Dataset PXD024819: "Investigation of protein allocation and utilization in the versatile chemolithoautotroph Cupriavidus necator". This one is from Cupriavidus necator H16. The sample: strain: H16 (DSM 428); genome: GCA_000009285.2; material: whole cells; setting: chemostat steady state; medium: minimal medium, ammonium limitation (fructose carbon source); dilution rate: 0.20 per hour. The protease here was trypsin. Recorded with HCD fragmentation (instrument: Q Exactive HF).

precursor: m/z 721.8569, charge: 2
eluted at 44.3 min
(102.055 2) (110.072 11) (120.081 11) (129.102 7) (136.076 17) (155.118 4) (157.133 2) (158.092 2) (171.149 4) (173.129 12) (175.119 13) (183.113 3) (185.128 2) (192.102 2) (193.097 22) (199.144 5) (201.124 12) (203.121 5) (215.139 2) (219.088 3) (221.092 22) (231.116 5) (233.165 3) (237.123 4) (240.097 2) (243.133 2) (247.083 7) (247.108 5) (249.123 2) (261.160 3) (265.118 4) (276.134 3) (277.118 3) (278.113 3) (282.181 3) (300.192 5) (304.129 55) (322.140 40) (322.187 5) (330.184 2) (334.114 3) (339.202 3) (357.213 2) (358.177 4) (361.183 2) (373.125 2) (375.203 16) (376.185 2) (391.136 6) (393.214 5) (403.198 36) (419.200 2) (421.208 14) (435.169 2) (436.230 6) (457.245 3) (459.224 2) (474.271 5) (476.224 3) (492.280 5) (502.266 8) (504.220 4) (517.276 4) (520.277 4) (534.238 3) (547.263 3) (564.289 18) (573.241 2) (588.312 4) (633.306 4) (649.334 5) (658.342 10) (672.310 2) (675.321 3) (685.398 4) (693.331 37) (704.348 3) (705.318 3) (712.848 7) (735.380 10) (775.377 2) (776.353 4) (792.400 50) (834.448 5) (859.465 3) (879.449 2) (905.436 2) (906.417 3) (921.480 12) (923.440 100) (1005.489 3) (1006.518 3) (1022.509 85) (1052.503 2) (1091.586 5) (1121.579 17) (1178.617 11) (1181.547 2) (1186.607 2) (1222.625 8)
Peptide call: GYTVVMVEQNFR
Est. probability: 99%
PTMs: none | Precursor mass error: -2.2 ppm | Bond coverage: 10 of 11
Identified fragments: E immonium (102.055); F immonium (120.081); Y immonium (136.076); y(1)-NH3 (158.092); internal-VV-CO (171.149); internal-TV-CO (173.129); y(1) (175.119); internal-TV-H2O (183.113); a(2) (193.097); internal-VV (199.144); internal-TV (201.124); internal-VM-CO (203.121); b(2) (221.092); internal-VM (231.116); internal-YT-CO (237.123); internal-YT-H2O (247.108); internal-YT (265.118); internal-TVV-H2O (282.181); internal-TVV (300.192); b(3)-H2O (304.129); b(3) (322.140); y(2) (322.187); internal-VVM (330.184); a(4) (393.214); b(4)-H2O (403.198); y(3)-NH3 (419.200); b(4) (421.208); y(3) (436.230); internal-VMVE (459.224); a(5) (492.280); b(5)-H2O (502.266); b(5) (520.277); y(4)-NH3 (547.263); y(4) (564.289); b(6)-H2O (633.306); y(5)-H2O (675.321); y(5) (693.331); p-H2O^2 (712.848); y(6)-NH3 (775.377); y(6) (792.400); y(7)-H2O (905.436); y(7)-NH3 (906.417); y(7) (923.440); y(8)-NH3 (1005.489); y(8) (1022.509); y(9) (1121.579); y(10) (1222.625)